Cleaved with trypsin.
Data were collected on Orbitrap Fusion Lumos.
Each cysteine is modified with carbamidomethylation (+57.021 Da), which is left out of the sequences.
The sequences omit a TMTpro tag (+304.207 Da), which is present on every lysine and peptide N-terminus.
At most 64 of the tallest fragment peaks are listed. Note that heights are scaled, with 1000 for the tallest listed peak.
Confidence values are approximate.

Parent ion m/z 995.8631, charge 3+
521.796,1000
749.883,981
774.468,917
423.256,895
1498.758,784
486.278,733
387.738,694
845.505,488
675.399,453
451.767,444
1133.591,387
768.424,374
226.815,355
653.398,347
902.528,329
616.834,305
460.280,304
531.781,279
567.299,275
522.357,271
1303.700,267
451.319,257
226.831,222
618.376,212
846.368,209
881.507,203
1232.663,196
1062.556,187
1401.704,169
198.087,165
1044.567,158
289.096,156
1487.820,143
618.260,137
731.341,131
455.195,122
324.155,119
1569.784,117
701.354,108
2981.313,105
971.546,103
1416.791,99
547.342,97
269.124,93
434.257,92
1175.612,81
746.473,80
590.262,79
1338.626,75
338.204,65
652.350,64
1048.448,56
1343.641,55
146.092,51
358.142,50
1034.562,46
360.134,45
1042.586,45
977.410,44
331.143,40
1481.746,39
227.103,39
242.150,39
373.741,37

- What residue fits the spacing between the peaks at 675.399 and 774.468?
  Subtraction gives 99.069, which matches the residue mass of valine (V) (99.068).

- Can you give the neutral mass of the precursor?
  (m/z − 1.00728) × 3 = 2984.567 Da.

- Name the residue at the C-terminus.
  K, that is, lysine.

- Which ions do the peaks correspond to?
  451.32 y1 +K, 522.36 y2 +A, 653.40 y3 +M, 768.42 y4 +D, 881.51 y5 +I, 1044.57 y6 +Y, 1175.61 y7 +M, 1401.70 y9 +PE, 701.35 y9++, 1498.76 y10 +P, 749.88 y10++, 1569.78 y11 +A, 434.26 b1 +E, 547.34 b2 +L, 618.38 b3 +A, 675.40 b4 +G, 774.47 b5 +V, 845.51 b6 +A, 902.53 b7 +G, 1062.56 b8 +C, 1133.59 b9 +A, 1232.66 b10 +V, 1303.70 b11 +A, 1416.79 b12 +I, 1487.82 b13 +A, 746.47 a5, 1034.56 a8, 227.10 internal PE, 242.15 internal LAG, 289.10 internal AGC, 324.16 internal PPE, 331.14 internal CAV, 358.14 internal PEM, 360.13 internal AGCA, 455.20 internal PPEM, 618.26 internal PPEMY, 731.34 internal PPEMYI

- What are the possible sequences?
  ELAGVAGCAVAIAPPEMYIDMAK
Chance of being right: 99%

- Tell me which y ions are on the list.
  y1, y2, y3, y4, y5, y6, y7, y9, y10 and y11.

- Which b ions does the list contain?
  b1, b2, b3, b4, b5, b6, b7, b8, b9, b10, b11, b12 and b13.